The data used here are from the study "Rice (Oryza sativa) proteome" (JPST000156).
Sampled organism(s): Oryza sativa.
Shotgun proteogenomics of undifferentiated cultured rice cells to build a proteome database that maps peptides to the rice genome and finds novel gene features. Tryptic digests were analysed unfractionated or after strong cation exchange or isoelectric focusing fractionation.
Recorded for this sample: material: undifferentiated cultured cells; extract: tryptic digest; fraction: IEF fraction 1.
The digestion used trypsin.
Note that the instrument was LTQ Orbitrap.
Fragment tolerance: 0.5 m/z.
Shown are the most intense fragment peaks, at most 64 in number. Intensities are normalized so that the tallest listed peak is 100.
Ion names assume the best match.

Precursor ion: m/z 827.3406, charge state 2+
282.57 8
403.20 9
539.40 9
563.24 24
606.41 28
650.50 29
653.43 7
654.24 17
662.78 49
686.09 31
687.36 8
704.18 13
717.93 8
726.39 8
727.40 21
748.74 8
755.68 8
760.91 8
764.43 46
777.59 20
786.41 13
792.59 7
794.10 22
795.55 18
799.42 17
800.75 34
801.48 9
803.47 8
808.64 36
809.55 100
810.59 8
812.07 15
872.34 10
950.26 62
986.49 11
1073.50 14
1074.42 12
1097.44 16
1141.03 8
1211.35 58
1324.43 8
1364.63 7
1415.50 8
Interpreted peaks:
| m/z | ion |
|---|---|
| 950.26 | y8 |
| 1211.35 | y10 |
| 662.78 | y11++ |
| 764.43 | y6 |
| 686.09 | b6-H2O |
| 650.50 | y5 |
| 606.41 | y10++ |
| 563.24 | y4 |
| 727.40 | y12++ |
| 1097.44 | y9 |
| 1073.50 | b10-H2O |
| 704.18 | b6 |
| 986.49 | b9-H2O |
| 872.34 | b8-H2O |
| 403.20 | y3 |
| 539.40 | b5-H2O |
| 1324.43 | y11 |
| 687.36 | b6-NH3 |
| 1364.63 | b12 |
Putative peptide: EAELNM[+15.9949]GENSC[+57.0215]IDR
Conf.: near certain
Formula: C63H104N20O28S2
Explained intensity: 53%
Bond coverage: 10 of 13